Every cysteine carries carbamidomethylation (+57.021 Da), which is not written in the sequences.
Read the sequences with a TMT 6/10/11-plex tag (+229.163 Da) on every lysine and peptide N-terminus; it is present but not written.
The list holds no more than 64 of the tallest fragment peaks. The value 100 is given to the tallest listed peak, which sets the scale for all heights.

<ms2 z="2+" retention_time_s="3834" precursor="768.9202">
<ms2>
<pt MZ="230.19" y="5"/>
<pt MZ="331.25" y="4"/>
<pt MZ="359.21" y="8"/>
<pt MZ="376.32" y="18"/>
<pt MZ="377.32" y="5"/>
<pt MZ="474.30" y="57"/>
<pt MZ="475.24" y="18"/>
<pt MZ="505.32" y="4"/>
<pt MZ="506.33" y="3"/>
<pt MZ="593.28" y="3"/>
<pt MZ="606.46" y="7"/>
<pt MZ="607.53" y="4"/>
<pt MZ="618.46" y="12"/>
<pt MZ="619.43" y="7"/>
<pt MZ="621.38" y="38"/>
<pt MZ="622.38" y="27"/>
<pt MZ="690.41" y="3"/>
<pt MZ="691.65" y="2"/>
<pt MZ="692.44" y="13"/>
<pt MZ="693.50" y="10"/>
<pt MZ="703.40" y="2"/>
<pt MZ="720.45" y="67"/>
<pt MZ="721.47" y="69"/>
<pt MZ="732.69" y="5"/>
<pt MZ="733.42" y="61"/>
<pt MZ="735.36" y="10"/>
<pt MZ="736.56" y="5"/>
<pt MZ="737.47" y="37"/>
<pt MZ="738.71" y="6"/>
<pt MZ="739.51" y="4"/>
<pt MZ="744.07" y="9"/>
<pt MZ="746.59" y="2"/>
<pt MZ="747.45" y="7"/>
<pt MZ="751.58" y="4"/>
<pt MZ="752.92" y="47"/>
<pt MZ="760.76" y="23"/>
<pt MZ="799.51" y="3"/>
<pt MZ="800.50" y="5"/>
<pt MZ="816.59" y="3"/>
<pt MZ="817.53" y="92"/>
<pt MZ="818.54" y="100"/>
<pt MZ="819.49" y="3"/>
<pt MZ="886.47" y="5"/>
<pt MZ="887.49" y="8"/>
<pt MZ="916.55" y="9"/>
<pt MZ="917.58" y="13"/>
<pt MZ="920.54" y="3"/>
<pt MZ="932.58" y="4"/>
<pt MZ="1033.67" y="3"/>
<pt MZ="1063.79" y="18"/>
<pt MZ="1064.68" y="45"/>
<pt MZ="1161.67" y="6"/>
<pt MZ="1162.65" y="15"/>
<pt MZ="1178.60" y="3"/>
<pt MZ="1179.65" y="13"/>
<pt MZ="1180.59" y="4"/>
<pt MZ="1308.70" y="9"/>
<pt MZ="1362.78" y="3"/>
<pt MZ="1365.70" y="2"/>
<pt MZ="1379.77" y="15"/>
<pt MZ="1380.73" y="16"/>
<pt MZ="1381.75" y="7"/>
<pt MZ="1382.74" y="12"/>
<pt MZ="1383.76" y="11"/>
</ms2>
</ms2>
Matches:
#1 EDFVPNTEK - confident, 99%
Mass error: +1.4 ppm; Matched intensity: 38%; Bonds covered: 8 of 8; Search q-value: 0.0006
Annotation:
y1 376.32
y2 505.32
y3 606.46
y4 720.45
y5 817.53
y6 916.55
y7 1063.79
y8 1178.60
b1 359.21
b2 474.30
b3 621.38
a1 331.25
a3 593.28
a4 692.44
parent-NH3++ 760.76
y1 iso1 377.32
b2 iso1 475.24
y3 iso1 607.53

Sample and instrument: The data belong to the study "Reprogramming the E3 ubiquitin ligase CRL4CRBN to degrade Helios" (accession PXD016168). Species sampled: Homo sapiens. Recorded for this sample: run type: fraction series; strain: Jurkat; material: cells; health: T-cell acute lymphoblastic leukemia cell line; time: 4 hours; tmt channels: vehicle (DMSO) x3, ALV1 1 µM, ALV2 1 µM; fraction: 24. Peptides were produced with trypsin as the protease. Measured on Orbitrap Fusion Lumos (CID). Low-resolution MS/MS; allow 0.5 m/z on fragment masses.